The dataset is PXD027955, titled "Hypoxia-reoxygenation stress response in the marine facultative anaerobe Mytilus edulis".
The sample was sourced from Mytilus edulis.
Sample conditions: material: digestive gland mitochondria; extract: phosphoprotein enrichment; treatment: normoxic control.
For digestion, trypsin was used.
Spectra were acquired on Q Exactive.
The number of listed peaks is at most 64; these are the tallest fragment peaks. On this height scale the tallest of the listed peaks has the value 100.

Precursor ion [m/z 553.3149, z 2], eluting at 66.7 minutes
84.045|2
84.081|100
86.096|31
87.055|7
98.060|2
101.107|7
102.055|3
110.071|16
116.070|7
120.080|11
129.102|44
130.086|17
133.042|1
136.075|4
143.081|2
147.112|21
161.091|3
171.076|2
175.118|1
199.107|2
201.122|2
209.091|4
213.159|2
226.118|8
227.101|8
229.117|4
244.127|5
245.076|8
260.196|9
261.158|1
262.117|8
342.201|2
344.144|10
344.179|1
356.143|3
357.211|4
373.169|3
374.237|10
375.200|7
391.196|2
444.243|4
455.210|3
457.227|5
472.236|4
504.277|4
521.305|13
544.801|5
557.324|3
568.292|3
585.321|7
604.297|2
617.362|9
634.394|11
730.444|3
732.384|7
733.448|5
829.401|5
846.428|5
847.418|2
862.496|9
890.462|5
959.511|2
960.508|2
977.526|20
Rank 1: ESGVVIFNLK (confidence 0.99)
Molecular formula: C51H84N12O15
Bonds covered: 6 of 9
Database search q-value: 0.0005
Protein's organism: Mytilus edulis
Measured neutral mass: 1104.615 Da
Annotated peaks: 147.112 -> y(1) +K; 260.196 -> y(2) +L; 374.237 -> y(3) +N; 521.305 -> y(4) +F; 634.394 -> y(5) +I; 733.448 -> y(6) +V; 373.169 -> b(4); 472.236 -> b(5) +V; 585.321 -> b(6) +I; 732.384 -> b(7) +F; 846.428 -> b(8) +N; 959.511 -> b(9) +L; 129.102 -> y(1)-H2O; 130.086 -> y(1)-NH3; 357.211 -> y(3)-NH3; 504.277 -> y(4)-NH3; 617.362 -> y(5)-NH3; 829.401 -> b(8)-NH3; 102.055 -> a(1); 444.243 -> a(5); 557.324 -> a(6); 544.801 -> parent-NH3++; 226.118 -> internal SGV-H2O; 244.127 -> internal SGV; 375.200 -> internal IFN; 84.045 -> immonium E-H2O; 84.081 -> immonium K-NH3; 86.096 -> immonium L/I; 87.055 -> immonium N; 101.107 -> immonium K; 120.080 -> immonium F; 960.508 -> b(9) isotope